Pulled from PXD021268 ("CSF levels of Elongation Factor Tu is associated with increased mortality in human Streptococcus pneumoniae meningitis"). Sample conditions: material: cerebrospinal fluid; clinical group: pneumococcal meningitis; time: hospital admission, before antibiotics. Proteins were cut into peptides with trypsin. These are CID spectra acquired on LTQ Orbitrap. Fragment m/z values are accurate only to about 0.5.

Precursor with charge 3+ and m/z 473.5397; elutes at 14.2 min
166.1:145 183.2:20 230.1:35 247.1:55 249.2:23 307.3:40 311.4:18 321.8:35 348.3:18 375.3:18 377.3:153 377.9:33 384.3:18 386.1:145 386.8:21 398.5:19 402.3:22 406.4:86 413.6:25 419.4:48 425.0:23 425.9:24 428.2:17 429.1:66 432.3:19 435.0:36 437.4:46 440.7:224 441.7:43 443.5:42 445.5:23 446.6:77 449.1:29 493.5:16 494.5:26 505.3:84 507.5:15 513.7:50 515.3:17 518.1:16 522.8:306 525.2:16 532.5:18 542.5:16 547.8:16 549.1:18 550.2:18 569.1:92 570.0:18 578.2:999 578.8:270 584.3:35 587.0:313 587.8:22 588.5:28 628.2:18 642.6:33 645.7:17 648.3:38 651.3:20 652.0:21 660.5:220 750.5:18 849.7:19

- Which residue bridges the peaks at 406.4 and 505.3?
  The two peaks differ by 98.9; this matches valine (V), residue mass 99.1.

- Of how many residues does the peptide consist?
  12 amino acid residues.

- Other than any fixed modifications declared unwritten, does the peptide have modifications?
  Yes, the peptide carries oxidation on M2 and carbamidomethylation on C11.

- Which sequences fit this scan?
  VM[Oxidation]QGTDEHVVC[Carbamidomethyl]K
Confidence: very strong
Not ruled out: none close

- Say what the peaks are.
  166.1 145 unassigned
183.2 20 unassigned
230.1 35 unassigned
247.1 55 b2
249.2 23 unassigned
307.3 40 y2
311.4 18 unassigned
321.8 35 y5 2+
348.3 18 unassigned
375.3 18 unassigned
377.3 153 y6-H2O 2+
377.9 33 unassigned
384.3 18 unassigned
386.1 145 y6 2+
386.8 21 unassigned
398.5 19 unassigned
402.3 22 unassigned
406.4 86 y3
413.6 25 unassigned
419.4 48 unassigned
425.0 23 unassigned
425.9 24 unassigned
428.2 17 unassigned
429.1 66 unassigned
432.3 19 unassigned
435.0 36 unassigned
437.4 46 unassigned
440.7 224 y11 3+
441.7 43 unassigned
443.5 42 unassigned
445.5 23 unassigned
446.6 77 unassigned
449.1 29 unassigned
493.5 16 unassigned
494.5 26 y8 2+
505.3 84 y4
507.5 15 unassigned
513.7 50 unassigned
515.3 17 unassigned
518.1 16 unassigned
522.8 306 y9 2+
525.2 16 unassigned
532.5 18 unassigned
542.5 16 unassigned
547.8 16 unassigned
549.1 18 unassigned
550.2 18 unassigned
569.1 92 unassigned
570.0 18 unassigned
578.2 999 unassigned
578.8 270 unassigned
584.3 35 unassigned
587.0 313 y10 2+
587.8 22 unassigned
588.5 28 unassigned
628.2 18 unassigned
642.6 33 unassigned
645.7 17 unassigned
648.3 38 b6
651.3 20 unassigned
652.0 21 unassigned
660.5 220 y11 2+
750.5 18 unassigned
849.7 19 unassigned

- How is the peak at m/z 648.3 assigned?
  m/z: 648.3 | Ion: b6 | Description: the first 6 residues (VMQGTD), charge 1+

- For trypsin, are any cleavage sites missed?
  The peptide contains none.

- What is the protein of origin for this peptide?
  Immunoglobulin heavy constant mu (IGHM, P01871), residues 78 to 89.

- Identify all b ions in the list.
  b2 and b6.